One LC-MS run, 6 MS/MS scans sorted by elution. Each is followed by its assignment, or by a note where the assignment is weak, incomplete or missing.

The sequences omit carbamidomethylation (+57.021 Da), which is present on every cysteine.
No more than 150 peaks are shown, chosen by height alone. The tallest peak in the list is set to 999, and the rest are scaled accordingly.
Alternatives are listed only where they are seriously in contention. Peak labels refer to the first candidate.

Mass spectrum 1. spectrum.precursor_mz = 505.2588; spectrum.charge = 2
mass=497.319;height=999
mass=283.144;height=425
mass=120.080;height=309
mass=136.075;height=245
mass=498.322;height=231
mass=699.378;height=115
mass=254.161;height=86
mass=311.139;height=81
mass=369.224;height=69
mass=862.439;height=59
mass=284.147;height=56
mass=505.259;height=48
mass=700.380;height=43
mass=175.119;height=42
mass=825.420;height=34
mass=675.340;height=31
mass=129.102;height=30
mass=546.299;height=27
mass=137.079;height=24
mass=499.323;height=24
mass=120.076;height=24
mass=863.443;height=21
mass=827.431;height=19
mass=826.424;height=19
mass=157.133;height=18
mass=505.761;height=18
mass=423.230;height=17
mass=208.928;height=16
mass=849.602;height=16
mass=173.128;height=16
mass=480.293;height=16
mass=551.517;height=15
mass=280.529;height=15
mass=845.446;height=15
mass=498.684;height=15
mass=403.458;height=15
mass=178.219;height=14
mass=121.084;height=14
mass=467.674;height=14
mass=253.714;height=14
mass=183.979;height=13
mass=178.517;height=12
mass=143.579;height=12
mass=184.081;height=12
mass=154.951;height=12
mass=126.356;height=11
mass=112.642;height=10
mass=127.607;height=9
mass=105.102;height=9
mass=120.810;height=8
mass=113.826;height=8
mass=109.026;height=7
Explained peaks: 497.319 = y4; 699.378 = y6 +SD; 862.439 = y7 +Y; 311.139 = b2 +FY; 129.102 = y1-H2O; 480.293 = y4-NH3; 283.144 = a2; 505.259 = parent++; 254.161 = internal PR; 120.080 = imm F; 136.075 = imm Y; 121.084 = imm F M+1; 137.079 = imm Y M+1; 284.147 = a2 M+1; 498.322 = y4 M+1; 499.323 = y4 M+2; 505.761 = parent++ M+1; 700.380 = y6 M+1; 863.443 = y7 M+1
What it could be:
  FYSDPRPK [90%]
Modifications: none; Precursor mass error: +0.2 ppm; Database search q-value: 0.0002

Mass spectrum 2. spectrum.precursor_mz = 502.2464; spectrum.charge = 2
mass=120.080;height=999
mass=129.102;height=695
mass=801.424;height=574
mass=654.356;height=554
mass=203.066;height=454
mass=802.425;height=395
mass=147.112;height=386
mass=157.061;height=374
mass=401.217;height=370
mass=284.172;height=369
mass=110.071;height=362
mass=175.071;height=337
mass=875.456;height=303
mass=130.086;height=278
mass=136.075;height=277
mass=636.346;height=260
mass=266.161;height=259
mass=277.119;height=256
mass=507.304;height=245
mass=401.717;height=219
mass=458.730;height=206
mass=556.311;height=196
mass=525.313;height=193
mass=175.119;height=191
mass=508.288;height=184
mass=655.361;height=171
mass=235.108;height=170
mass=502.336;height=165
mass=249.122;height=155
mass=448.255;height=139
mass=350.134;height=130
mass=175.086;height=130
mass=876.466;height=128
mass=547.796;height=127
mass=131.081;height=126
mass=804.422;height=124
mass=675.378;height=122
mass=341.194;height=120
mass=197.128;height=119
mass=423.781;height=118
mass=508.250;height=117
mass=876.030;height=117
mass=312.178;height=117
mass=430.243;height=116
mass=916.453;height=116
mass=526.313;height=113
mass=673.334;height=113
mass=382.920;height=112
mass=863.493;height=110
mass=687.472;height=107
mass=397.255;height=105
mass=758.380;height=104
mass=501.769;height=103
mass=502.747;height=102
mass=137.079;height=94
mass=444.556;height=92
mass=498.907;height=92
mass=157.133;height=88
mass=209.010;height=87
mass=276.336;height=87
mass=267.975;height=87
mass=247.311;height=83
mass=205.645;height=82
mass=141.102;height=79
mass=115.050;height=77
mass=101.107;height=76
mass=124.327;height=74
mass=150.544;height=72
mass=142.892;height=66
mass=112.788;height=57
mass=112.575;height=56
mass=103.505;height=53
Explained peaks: 147.112 = y1 +K; 284.172 = y2 +H; 397.255 = y3 +I; 525.313 = y4 +Q; 654.356 = y5 +E; 801.424 = y6 +F; 401.217 = y6++; 916.453 = y7 +D; 458.730 = y7++; 203.066 = b2 +SD; 350.134 = b3 +F; 129.102 = y1-H2O; 130.086 = y1-NH3; 266.161 = y2-H2O; 507.304 = y4-H2O; 508.288 = y4-NH3; 636.346 = y5-H2O; 175.071 = a2; 249.122 = internal FE-CO; 277.119 = internal FE; 508.250 = internal EQIH; 101.107 = imm K; 110.071 = imm H; 120.080 = imm F; 401.717 = y6++ M+1; 526.313 = y4 M+1; 655.361 = y5 M+1; 802.425 = y6 M+1
What it could be:
  SDFEQIHK [99%]
Modifications: none; Precursor mass error: +1.2 ppm; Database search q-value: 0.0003

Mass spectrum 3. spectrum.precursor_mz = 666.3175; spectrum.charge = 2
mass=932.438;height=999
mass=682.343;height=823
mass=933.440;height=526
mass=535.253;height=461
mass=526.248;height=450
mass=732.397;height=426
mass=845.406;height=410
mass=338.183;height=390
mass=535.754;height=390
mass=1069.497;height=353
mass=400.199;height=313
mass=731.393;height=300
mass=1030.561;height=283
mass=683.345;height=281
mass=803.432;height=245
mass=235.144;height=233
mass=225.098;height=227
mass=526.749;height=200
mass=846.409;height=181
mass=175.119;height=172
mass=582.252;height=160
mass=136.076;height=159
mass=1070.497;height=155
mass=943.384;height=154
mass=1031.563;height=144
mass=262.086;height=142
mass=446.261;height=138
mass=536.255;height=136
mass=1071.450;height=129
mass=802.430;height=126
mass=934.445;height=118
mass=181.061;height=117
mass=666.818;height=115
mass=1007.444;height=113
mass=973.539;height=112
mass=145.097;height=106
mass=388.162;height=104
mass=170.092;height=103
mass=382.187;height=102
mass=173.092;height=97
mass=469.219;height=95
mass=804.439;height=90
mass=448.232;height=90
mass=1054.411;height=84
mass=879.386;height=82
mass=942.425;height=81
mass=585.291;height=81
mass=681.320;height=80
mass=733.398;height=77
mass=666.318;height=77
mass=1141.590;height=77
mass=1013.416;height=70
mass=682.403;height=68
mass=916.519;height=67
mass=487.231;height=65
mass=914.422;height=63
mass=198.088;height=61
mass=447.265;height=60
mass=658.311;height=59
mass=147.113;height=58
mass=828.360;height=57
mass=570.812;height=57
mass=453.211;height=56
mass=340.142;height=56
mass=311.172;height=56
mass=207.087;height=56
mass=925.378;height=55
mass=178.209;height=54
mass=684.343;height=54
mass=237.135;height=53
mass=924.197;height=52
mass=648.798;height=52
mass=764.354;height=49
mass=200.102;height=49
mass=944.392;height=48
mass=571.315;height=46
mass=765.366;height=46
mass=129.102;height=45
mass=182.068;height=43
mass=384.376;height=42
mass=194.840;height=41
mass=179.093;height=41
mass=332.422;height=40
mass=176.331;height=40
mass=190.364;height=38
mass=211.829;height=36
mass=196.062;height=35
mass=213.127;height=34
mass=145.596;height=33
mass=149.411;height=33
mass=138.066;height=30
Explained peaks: 175.119 = y1 +R; 448.232 = y3 +SW; 585.291 = y4 +H; 682.343 = y5 +P; 845.406 = y6 +Y; 932.438 = y7 +S; 1069.497 = y8 +H; 535.253 = y8++; 400.199 = b3 +YVH; 487.231 = b4 +S; 914.422 = y7-H2O; 526.248 = y8-H2O++; 382.187 = b3-H2O; 469.219 = b4-H2O; 235.144 = a2; 666.318 = parent++; 207.087 = internal HS-H2O; 225.098 = internal HS; 237.135 = internal VH; 388.162 = internal HSY; 136.076 = imm Y; 526.749 = y8-H2O++ M+1; 535.754 = y8++ M+1; 536.255 = y8++ M+2; 666.818 = parent++ M+1; 683.345 = y5 M+1; 684.343 = y5 M+2; 846.409 = y6 M+1; 933.440 = y7 M+1; 934.445 = y7 M+2; 1070.497 = y8 M+1
What it could be:
  YVHSYPHSWR [99%]
Modifications: none; Precursor mass error: -0.2 ppm; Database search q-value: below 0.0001
Probably co-isolated: NM(+15.99)QDM(+15.99)VEDYR, charge 2, m/z 666.76; its peaks: 262.086 = b2; 338.183 = y2; 453.211 = y3; 582.252 = y4; 681.320 = y5; 828.360 = y6; 943.384 = y7

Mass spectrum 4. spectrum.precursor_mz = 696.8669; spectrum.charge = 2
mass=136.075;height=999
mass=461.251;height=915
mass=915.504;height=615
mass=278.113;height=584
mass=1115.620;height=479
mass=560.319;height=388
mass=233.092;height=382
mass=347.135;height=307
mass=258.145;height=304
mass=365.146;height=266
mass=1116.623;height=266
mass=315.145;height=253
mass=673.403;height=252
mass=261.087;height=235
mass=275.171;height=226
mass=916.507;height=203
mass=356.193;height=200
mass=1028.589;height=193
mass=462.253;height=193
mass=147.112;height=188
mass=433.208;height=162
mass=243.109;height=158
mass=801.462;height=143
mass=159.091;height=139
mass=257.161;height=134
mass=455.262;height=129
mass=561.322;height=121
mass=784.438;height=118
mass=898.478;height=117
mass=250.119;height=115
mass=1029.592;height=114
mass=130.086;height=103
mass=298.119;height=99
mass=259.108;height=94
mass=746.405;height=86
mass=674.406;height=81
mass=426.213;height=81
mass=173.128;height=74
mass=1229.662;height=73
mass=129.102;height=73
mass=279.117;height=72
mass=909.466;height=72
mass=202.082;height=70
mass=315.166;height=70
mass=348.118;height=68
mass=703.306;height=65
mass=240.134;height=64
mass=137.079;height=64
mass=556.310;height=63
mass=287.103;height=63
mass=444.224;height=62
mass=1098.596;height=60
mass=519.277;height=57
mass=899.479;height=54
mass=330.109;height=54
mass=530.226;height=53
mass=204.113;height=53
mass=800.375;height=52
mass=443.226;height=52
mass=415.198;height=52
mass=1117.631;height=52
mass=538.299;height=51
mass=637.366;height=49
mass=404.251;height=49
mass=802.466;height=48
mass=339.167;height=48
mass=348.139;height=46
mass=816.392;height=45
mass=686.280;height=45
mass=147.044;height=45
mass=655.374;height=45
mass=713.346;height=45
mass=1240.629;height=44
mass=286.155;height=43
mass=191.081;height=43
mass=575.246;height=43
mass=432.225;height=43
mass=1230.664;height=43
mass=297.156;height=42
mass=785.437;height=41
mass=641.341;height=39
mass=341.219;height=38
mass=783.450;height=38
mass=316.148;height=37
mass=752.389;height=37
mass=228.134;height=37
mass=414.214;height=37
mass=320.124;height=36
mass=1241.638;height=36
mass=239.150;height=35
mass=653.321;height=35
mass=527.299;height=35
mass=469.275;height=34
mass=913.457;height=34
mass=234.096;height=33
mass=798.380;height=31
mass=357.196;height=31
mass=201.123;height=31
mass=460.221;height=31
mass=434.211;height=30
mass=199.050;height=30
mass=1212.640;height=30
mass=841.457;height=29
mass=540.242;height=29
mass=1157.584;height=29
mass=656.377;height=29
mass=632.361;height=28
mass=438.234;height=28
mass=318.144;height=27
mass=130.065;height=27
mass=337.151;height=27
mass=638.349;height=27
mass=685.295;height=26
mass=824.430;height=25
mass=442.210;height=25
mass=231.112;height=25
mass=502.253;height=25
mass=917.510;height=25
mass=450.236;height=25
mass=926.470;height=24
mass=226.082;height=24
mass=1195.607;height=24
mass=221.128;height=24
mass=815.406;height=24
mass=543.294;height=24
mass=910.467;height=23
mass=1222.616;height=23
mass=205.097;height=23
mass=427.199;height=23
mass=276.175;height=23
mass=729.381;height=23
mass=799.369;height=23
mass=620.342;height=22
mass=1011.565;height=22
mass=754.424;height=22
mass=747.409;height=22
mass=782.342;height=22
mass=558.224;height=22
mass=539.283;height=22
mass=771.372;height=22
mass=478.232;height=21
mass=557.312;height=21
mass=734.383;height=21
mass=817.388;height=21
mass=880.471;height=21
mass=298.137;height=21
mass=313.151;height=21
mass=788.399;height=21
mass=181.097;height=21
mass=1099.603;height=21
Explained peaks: 147.112 = y1 +K; 275.171 = y2 +Q; 461.251 = y3 +W; 560.319 = y4 +V; 673.403 = y5 +L; 801.462 = y6 +Q; 915.504 = y7 +N; 1028.589 = y8 +L; 1115.620 = y9 +S; 1229.662 = y10 +N; 278.113 = b2 +YN; 365.146 = b3 +S; 478.232 = b4 +L; 129.102 = y1-H2O; 130.086 = y1-NH3; 257.161 = y2-H2O; 258.145 = y2-NH3; 444.224 = y3-NH3; 543.294 = y4-NH3; 784.438 = y6-NH3; 898.478 = y7-NH3; 1011.565 = y8-NH3; 1098.596 = y9-NH3; 1212.640 = y10-NH3; 261.087 = b2-NH3; 347.135 = b3-H2O; 348.118 = b3-NH3; 460.221 = b4-H2O; 575.246 = b5-NH3; 703.306 = b6-NH3; 815.406 = b7-H2O; 816.392 = b7-NH3; 250.119 = a2; 337.151 = a3; 450.236 = a4; 173.128 = internal SL-CO; 201.123 = internal SL; 202.082 = internal NS; 228.134 = internal LN; 243.109 = internal NQ; 286.155 = internal VW; 297.156 = internal NSL-H2O; 315.145 = internal WQ; 315.166 = internal NSL; 341.219 = internal QLV; 356.193 = internal LNQ; 414.214 = internal VWQ; 443.226 = internal SLNQ; 455.262 = internal NQLV; 469.275 = internal LNQL; 527.299 = internal QLVW; 136.075 = imm Y; 159.091 = imm W; 137.079 = imm Y M+1; 276.175 = y2 M+1; 279.117 = b2 M+1; 316.148 = internal WQ M+1; 348.139 = b3-H2O M+1; 357.196 = internal LNQ M+1; 462.253 = y3 M+1; 561.322 = y4 M+1; 674.406 = y5 M+1; 785.437 = y6-NH3 M+1; 802.466 = y6 M+1; 899.479 = y7-NH3 M+1; 916.507 = y7 M+1; 917.510 = y7 M+2; 1029.592 = y8 M+1; 1099.603 = y9-NH3 M+1; 1116.623 = y9 M+1; 1117.631 = y9 M+2; 1230.664 = y10 M+1
What it could be:
  YNSLNQLVWQK [99%]
Modifications: none; Precursor mass error: -0.4 ppm; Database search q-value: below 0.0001
Probably co-isolated: QFGFLSPNPEEK, charge 2, m/z 696.84; its peaks: 502.253 = y4; 713.346 = y6; 800.375 = y7; 913.457 = y8

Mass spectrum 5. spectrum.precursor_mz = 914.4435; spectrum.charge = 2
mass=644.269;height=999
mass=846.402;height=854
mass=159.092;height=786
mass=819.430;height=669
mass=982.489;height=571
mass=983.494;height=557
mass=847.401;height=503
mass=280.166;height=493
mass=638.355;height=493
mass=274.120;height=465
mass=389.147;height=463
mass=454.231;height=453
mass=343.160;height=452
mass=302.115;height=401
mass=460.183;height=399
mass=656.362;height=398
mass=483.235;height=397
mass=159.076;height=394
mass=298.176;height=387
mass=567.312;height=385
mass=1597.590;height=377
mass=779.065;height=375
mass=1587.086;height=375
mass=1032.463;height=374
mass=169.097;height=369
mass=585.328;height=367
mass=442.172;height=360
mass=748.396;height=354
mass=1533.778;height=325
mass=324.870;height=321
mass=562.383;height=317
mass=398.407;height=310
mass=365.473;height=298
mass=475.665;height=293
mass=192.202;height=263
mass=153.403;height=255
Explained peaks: 846.402 = y8; 169.097 = b2 +AP; 656.362 = b7; 819.430 = b8 +Y; 982.489 = b9 +Y; 638.355 = b7-H2O; 280.166 = internal PVT-H2O; 298.176 = internal PVT; 343.160 = internal PSAS; 389.147 = internal SWD; 460.183 = internal ASWD; 585.328 = internal PVTSSI; 644.269 = internal PSASWD; 159.092 = imm W; 847.401 = y8 M+1; 983.494 = b9 M+1
What it could be:
  APVTSSIYYPSASWDAL [90%]
Modifications: none; Precursor mass error: -0.1 ppm; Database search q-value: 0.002

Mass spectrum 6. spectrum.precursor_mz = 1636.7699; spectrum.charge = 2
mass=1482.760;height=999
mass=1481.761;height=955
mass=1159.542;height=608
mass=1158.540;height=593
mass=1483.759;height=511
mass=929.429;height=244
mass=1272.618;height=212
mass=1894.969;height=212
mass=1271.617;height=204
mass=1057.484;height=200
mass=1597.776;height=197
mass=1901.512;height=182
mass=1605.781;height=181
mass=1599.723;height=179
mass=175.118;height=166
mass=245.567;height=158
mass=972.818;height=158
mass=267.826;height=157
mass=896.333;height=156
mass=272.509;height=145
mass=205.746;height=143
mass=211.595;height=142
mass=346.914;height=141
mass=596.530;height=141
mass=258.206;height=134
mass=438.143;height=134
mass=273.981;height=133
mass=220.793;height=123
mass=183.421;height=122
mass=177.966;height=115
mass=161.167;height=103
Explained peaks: 175.118 = y1 +R; 929.429 = y7; 1057.484 = y8 +Q; 1158.540 = y9 +T; 1271.617 = y10 +I; 1481.761 = y12 +PL; 1159.542 = y9 M+1; 1272.618 = y10 M+1; 1482.760 = y12 M+1; 1483.759 = y12 M+2
What it could be:
  LSDNNSGGMGAMIMGGANLPLITQNFNTMFR [60%]

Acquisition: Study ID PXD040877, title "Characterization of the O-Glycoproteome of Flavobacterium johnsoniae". The sample was prepared from Flavobacterium johnsoniae UW101. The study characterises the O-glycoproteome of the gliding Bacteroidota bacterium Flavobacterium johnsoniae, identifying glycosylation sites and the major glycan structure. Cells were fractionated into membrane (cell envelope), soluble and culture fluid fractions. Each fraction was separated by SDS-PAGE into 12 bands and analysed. Recorded for this sample: strain: UW101; extract: SDS-PAGE gel bands, trypsin digest. Digestion was done with trypsin. Data acquired on Orbitrap Fusion Lumos.